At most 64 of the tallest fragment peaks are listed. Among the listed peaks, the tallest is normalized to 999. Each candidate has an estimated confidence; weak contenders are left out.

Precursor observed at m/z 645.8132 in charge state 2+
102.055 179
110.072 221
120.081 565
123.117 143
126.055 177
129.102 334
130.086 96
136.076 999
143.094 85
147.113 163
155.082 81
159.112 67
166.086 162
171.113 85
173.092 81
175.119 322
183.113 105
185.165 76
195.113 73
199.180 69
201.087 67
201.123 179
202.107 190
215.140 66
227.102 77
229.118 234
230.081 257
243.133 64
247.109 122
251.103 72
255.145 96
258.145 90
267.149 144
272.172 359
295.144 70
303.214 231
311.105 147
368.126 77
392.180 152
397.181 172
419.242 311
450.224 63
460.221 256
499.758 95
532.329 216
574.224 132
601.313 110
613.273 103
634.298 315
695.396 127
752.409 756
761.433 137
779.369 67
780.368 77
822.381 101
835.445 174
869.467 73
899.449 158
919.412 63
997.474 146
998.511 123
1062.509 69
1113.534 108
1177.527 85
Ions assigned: y1 (175.119); y2 (272.172); y3 (419.242); y4 (532.329); y5 (695.396); y6 (752.409); y7 (899.449); y7²⁺ (450.224); y8 (1062.509); y9 (1177.527); b2 (229.118); b3 (392.180); y2-NH3 (255.145); y7-CH4SO (835.445); y8-CH4SO (998.511); y9-CH4SO (1113.534); a2 (201.123); int. YM[+15.9949] (311.105); int. YM[+15.9949]G (368.126); Imm-F (120.081); Imm-Y (136.076)
Rank 1: LDYM[+15.9949]GYIFPR
Match probability: 99%
Formula: C61H87N13O16S
Calculated monoisotopic mass: 1289.6114 Da
Intensity explained: 49%
Protein match: Serine protease-like protein (Esi_0071_0026, D7G618)
Organism: Ectocarpus siliculosus
Neutral mass: 1289.612 Da

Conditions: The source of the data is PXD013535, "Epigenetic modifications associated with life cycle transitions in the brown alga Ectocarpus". Source organism: Ectocarpus siliculosus. Sample details: strain: Ec32; material: histones from isolated nuclei; extract: acid-extracted histones, SDS-PAGE gel band, protease digest. Proteins were subjected to digestion with trypsin. Mass spectrometer Q Exactive HF-X, fragmentation HCD.